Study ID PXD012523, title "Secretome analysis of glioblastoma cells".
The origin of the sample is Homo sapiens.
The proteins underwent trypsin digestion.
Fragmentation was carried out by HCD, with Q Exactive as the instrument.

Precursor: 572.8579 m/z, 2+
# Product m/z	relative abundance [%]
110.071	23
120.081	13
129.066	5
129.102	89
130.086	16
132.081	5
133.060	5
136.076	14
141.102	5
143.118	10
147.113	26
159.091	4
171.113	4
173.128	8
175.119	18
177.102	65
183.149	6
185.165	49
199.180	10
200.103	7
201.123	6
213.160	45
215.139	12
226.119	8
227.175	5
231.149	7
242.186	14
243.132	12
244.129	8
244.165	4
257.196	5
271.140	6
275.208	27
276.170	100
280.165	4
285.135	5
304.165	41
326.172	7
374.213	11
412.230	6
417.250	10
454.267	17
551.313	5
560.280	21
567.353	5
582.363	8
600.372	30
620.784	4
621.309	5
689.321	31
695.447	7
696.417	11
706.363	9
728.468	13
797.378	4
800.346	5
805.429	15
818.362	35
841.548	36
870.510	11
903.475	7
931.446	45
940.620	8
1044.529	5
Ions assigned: y1 (147.113) | y2 (275.208) | y5 (600.372) | y6 (728.468) | y7 (841.548) | y8 (940.620) | b2 (304.165) | b3 (417.250) | b7 (870.510) | y1-18 (129.102) | y1-17 (130.086) | y2-18 (257.196) | y5-18 (582.363) | a1 (177.102) | a2 (276.170) | internal-PID (326.172) | internal-KPID (454.267) | imm F (120.081)
Top candidate: [Carbamidomethyl]-FVIKPIDKK [80%]